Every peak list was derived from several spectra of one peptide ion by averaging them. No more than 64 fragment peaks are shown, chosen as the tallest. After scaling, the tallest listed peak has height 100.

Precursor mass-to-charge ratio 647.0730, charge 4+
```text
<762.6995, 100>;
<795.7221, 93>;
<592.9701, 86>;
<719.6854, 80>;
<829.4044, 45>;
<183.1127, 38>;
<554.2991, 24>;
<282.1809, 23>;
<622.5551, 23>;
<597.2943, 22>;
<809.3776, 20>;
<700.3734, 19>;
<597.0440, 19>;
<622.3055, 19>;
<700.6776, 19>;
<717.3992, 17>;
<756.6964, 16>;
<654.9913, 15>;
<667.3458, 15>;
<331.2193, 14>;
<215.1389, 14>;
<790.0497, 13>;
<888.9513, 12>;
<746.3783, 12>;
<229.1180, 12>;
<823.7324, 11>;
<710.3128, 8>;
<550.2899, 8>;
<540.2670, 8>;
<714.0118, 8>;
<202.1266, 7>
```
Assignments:
* 331.2193 = y2
* 717.3992 = y6
* 554.2991 = y9++
* 667.3458 = y11++
* 746.3783 = y13++
* 888.9513 = y15++
* 592.9701 = y15+++
* 654.9913 = y17+++
* 700.6776 = y18+++
* 719.6854 = y19+++
* 762.6995 = y20+++
* 795.7221 = y21+++
* 597.0440 = y21++++
* 829.4044 = y22+++
* 622.3055 = y22++++
* 809.3776 = b8
* 700.3734 = y6-NH3
* 183.1127 = b2-H2O
* 282.1809 = b3-H2O
* 229.1180 = internal VE
* 597.2943 = y21++++ isotope
* 622.5551 = y22++++ isotope
Top candidate: VTVEGHADERGTPEYNISLGERR (secure, 99%)
Formula: C108H173N35O39
Theoretical neutral mass: 2584.2630 Da
Intensity explained: 89%
From protein: Peptidoglycan-associated lipoprotein (pal, P0A912)
Order taken from the database: A7-D8, E9-R10, G11-T12, P13-E14, Y15-I17, S18-E21

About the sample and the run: Organism of origin: Escherichia coli. Tandem mass spectra were obtained by HCD.